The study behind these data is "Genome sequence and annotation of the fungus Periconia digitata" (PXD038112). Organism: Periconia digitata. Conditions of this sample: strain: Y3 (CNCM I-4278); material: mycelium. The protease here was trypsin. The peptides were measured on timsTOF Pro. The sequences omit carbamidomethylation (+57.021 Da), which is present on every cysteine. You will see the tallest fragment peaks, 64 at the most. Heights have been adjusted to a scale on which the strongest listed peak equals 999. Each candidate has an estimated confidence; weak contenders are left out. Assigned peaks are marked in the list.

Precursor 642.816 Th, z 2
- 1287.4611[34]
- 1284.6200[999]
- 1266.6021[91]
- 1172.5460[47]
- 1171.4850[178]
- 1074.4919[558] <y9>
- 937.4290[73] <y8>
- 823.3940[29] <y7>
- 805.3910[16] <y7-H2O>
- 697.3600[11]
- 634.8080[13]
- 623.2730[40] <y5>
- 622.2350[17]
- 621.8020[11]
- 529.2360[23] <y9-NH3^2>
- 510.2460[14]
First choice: LPHNTVDFEGR
How sure: highly likely, 90%
Not ruled out: none
Chemical formula: C56H85N17O18 | Calculated monoisotopic mass: 1283.6258 Da | Matched intensity: 34% | Protein match: Uncharacterized protein (PDIGIT_LOCUS9670, A0A9W4UK94) | Protein positions: 126-136 | Organism: Periconia digitata | Measured neutral mass: 1283.617 Da | Stretches of unproven order: L1-P2, T5-V6, D7-R11